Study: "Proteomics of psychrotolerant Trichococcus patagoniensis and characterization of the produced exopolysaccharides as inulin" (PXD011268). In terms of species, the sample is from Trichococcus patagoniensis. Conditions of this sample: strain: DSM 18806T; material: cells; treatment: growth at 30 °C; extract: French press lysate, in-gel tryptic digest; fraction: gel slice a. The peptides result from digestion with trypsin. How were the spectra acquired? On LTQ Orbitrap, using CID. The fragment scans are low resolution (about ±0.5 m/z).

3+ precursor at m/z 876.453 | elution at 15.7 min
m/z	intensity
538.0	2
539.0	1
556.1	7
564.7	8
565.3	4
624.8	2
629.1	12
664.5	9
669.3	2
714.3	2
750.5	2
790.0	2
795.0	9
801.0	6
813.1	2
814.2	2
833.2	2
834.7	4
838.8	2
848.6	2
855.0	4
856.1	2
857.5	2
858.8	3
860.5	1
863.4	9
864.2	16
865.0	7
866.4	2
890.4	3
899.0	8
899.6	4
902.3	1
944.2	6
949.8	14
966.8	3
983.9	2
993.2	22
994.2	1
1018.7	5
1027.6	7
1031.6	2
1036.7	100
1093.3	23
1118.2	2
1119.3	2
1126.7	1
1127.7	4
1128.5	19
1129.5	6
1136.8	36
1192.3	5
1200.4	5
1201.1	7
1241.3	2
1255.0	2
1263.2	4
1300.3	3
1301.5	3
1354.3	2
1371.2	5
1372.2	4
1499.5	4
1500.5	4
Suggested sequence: LNQSISSTAGNQVAKPSAPQSNATQK
Confidence in the match: almost certain, 99%
Mods: none | Intensity explained: 71% | Source protein: Translation initiation factor IF-2 (infB, A0A2T5IKA0) | Species: Trichococcus patagoniensis | Order not shown by the fragments: L1-N2, N11-V13, P16-S17, A18-K26
Fragment ions:
mz,ion
538.0,b5-H2O
556.1,b5
564.7,y11 2+
629.1,y12 2+
664.5,y13 2+
795.0,y24-NH3 3+ or y24-H2O 3+
834.7,y16 2+
863.4,y17 2+
899.0,y18 2+
944.2,y9
949.8,y19 2+
993.2,y20 2+
1036.7,y21 2+
1093.3,y22 2+
1128.5,y11
1129.5,y11 isotope
1136.8,y23 2+
1200.4,y24 2+
1300.3,b13
1371.2,b14
1372.2,b14 isotope
1499.5,b15
1500.5,b15 isotope